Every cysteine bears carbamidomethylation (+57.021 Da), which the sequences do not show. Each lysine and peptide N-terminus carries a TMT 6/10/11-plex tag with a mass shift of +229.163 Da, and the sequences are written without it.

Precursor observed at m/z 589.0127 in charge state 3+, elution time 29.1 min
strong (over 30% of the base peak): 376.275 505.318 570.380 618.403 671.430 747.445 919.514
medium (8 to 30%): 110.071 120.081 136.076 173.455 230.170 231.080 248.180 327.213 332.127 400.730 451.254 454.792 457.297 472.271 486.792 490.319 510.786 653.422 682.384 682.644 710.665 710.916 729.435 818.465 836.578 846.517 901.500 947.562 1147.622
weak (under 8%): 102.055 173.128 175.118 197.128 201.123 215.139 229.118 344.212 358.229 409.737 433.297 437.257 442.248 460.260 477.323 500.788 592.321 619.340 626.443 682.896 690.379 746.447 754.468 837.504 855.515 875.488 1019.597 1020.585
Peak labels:
- y1, 376.28
- y2, 505.32
- y3, 618.40
- y4, 747.45
- y5, 846.52
- y6, 947.56
- b1, 344.21
- b2, 457.30
- b3, 570.38
- b4, 671.43
- b5, 818.47
- b6, 919.51
- b8, 1147.62
- y4-H2O, 729.44
- b4-H2O, 653.42
- b5-CH4SO, 754.47
- b6-CH4SO, 855.52
- b6-H2O, 901.50
- int TV-CO, 173.13
- int LT-H2O, 197.13
- int TV, 201.12
- int LT, 215.14
- int VE, 229.12
- imm. E, 102.06
- whole tag, 230.17
Likeliest peptide: NILTM[+15.9949]TVELEK
Certainty: firm
Chemical formula: C72[13C]8H139N15[15N]2O24S
Matched intensity: 61%
Backbone bonds with an ion: 10 of 10
Species: Homo sapiens
Neutral mass: 1764.016 Da

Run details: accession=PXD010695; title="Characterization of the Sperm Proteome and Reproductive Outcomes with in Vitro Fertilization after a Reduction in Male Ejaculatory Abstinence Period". organism=Homo sapiens. Sample details: material: sperm from semen; clinical group: normal. Proteolytic enzyme: trypsin. MS instrument: Orbitrap Fusion | fragmentation: HCD.